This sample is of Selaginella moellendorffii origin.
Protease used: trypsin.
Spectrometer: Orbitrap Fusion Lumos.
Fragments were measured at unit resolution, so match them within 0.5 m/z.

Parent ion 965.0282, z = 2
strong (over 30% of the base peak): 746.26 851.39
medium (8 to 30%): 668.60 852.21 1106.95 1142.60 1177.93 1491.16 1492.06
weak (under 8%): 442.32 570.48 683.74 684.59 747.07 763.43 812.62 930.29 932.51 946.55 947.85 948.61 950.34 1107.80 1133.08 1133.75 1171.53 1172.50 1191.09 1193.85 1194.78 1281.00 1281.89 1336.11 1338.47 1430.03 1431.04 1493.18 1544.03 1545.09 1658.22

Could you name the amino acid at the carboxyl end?
R (arginine).

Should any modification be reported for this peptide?
No, none.

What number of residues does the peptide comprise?
17 residues.

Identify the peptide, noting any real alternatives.
EVPLPLSSFFEIQGLPR
How sure: 99%

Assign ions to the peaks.
570.48: y5 | 683.74: y6 | 812.62: y7 | 1106.95: y9 | 1193.85: y10 | 1281.00: y11 | 1491.16: y13 | 746.26: y13(2+) | 851.39: y15(2+) | 1658.22: b15 | 1107.80: y9 isotope | 1194.78: y10 isotope | 1281.89: y11 isotope | 1492.06: y13 isotope

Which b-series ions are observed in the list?
b15.

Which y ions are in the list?
y5, y6, y7, y9, y10, y11, y13 and y15.